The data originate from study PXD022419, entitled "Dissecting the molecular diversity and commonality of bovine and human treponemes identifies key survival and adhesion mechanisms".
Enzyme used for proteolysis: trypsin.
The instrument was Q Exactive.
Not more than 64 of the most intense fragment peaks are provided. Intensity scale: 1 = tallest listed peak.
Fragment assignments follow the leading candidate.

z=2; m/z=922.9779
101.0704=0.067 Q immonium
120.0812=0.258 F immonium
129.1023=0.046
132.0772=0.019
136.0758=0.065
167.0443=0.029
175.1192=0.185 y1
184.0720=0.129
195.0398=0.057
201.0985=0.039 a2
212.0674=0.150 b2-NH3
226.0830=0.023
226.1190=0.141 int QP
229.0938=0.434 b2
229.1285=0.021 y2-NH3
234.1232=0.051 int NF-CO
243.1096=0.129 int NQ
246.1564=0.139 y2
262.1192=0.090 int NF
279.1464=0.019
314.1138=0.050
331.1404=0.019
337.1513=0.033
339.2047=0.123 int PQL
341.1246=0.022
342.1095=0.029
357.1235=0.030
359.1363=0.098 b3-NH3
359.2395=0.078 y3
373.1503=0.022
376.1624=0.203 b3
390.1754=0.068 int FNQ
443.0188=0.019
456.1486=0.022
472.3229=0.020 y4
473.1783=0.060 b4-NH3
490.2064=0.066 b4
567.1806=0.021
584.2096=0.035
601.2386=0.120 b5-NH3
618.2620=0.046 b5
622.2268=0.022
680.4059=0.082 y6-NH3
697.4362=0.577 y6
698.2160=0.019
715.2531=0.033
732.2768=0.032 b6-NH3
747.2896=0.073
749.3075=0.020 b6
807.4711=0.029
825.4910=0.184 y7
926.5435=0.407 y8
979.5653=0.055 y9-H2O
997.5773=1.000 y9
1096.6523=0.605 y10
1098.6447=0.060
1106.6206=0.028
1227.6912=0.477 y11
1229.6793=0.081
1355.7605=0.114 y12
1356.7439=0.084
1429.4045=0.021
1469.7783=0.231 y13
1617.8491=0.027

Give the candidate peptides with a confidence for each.
NNFNQMVATQPQLIAR 99%

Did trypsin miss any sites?
No, none.

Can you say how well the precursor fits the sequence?
With a calculated m/z of 922.9754, the error comes to +2.7 ppm.